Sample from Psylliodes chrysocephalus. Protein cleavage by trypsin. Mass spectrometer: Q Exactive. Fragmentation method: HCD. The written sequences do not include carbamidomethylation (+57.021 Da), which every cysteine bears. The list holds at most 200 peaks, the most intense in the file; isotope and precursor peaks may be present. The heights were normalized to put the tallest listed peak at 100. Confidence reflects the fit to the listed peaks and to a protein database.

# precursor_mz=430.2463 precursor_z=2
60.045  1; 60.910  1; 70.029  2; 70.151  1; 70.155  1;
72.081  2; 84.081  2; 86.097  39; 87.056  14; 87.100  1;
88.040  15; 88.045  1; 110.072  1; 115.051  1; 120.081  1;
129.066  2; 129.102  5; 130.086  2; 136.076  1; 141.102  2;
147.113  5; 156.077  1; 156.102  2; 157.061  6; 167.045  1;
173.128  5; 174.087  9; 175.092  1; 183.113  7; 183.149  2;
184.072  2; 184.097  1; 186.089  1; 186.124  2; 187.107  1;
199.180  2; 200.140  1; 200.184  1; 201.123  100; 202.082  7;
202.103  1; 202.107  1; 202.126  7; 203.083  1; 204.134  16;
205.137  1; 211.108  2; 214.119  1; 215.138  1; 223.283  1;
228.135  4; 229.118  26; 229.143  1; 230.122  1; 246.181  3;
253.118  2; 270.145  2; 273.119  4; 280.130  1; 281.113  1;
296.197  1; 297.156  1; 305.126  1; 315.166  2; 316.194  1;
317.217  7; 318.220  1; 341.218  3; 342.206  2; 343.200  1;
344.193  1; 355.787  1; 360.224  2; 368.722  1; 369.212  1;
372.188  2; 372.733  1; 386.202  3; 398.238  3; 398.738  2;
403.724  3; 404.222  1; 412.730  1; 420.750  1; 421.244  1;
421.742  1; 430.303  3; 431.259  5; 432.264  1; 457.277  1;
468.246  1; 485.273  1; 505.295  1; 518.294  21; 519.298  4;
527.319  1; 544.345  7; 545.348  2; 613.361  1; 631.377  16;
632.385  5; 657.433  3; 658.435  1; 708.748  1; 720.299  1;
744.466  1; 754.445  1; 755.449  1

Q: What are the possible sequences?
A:
  DLLSANVK, probability 95%

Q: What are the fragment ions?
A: y1 (147.11), y2 (246.18), y3 (360.22), y5 (518.29), y6 (631.38), y6^2+ (316.19), y7 (744.47), y7^2+ (372.73), b2 (229.12), b3 (342.21), y1-H2O (129.10), y1-NH3 (130.09), y3-NH3 (343.20), y6-H2O (613.36), b2-H2O (211.11), a1 (88.04), a2 (201.12), parent-H2O^2+ (421.24), internal AN (186.09), internal NV-CO (186.12), internal NV (214.12), internal SAN (273.12), internal SANV (372.19), internal LSAN (386.20), imm S (60.05), imm V (72.08), imm K-NH3 (84.08), imm L/I (86.10), imm N (87.06), imm L/I 13C (87.10), b2 13C (230.12), parent-H2O^2+ 13C (421.74), y5 13C (519.30), y6 13C (632.39)